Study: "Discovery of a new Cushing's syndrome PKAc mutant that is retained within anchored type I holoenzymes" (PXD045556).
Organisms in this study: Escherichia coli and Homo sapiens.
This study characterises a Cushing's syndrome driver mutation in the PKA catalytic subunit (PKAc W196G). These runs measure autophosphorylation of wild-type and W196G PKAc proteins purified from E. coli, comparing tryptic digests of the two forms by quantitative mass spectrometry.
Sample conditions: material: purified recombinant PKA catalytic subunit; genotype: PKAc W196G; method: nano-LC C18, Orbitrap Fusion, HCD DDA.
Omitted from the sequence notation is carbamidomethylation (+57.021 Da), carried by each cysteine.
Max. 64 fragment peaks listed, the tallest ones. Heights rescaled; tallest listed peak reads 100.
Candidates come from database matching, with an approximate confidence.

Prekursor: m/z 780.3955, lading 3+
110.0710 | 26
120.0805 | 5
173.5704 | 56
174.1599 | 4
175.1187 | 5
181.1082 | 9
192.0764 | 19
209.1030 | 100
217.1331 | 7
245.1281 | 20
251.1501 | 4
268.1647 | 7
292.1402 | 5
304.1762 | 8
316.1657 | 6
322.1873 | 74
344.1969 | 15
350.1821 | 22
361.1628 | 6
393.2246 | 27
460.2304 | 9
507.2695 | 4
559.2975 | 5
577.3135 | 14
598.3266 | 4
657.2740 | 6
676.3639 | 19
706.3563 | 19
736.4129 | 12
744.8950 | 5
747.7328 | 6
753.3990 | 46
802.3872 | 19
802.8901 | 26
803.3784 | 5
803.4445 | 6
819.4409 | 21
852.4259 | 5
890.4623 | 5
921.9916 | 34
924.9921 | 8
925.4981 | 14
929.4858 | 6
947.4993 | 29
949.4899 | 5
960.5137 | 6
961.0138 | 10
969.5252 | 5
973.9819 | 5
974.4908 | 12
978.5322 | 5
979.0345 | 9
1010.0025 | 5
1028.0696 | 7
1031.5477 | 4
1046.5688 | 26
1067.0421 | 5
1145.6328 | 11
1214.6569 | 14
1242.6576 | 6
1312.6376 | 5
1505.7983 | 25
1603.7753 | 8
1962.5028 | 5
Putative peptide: AHLAPFVPGHS[Phospho]VVQIEGMLTR - 99%
Modified residues: phosphorylation on S11; Elemental formula: C102H164N29O30PS; Calculated monoisotopic mass: 2338.1657 Da; Intensity explained: 73%; Bond coverage: 12 of 20
Explained peaks:
110.0710 | 26 [H immonium]
120.0805 | 5 [F immonium]
173.5704 | 56 [none]
174.1599 | 4 [none]
175.1187 | 5 [y1]
181.1082 | 9 [a2]
192.0764 | 19 [none]
209.1030 | 100 [b2]
217.1331 | 7 [internal PF-CO]
245.1281 | 20 [internal PF]
251.1501 | 4 [internal HL]
268.1647 | 7 [none]
292.1402 | 5 [internal PGH]
304.1762 | 8 [b3-H2O]
316.1657 | 6 [internal APF]
322.1873 | 74 [b3]
344.1969 | 15 [internal PFV]
350.1821 | 22 [none]
361.1628 | 6 [none]
393.2246 | 27 [b4]
460.2304 | 9 [none]
507.2695 | 4 [none]
559.2975 | 5 [y5-H2O]
577.3135 | 14 [y5]
598.3266 | 4 [b12-H3PO4²⁺]
657.2740 | 6 [internal PGHS[Phospho]VV]
676.3639 | 19 [y12-H3PO4²⁺]
706.3563 | 19 [y6]
736.4129 | 12 [b7]
744.8950 | 5 [none]
747.7328 | 6 [p-H3PO4³⁺]
753.3990 | 46 [y14-H3PO4²⁺]
802.3872 | 19 [y14²⁺]
802.8901 | 26 [y14²⁺ 13C]
803.3784 | 5 [y14²⁺ 13C2]
803.4445 | 6 [none]
819.4409 | 21 [y7]
852.4259 | 5 [none]
890.4623 | 5 [none]
921.9916 | 34 [none]
924.9921 | 8 [y17-H3PO4²⁺]
925.4981 | 14 [y17-H3PO4²⁺ 13C]
929.4858 | 6 [y8-H2O]
947.4993 | 29 [y8]
949.4899 | 5 [none]
960.5137 | 6 [y18-H3PO4²⁺]
961.0138 | 10 [y18-H3PO4²⁺ 13C]
969.5252 | 5 [none]
973.9819 | 5 [y17²⁺]
974.4908 | 12 [none]
978.5322 | 5 [none]
979.0345 | 9 [none]
1010.0025 | 5 [none]
1028.0696 | 7 [none]
1031.5477 | 4 [none]
1046.5688 | 26 [y9]
1067.0421 | 5 [none]
1145.6328 | 11 [y10]
1214.6569 | 14 [y11-H3PO4]
1242.6576 | 6 [none]
1312.6376 | 5 [y11]
1505.7983 | 25 [y14-H3PO4]
1603.7753 | 8 [y14]
1962.5028 | 5 [none]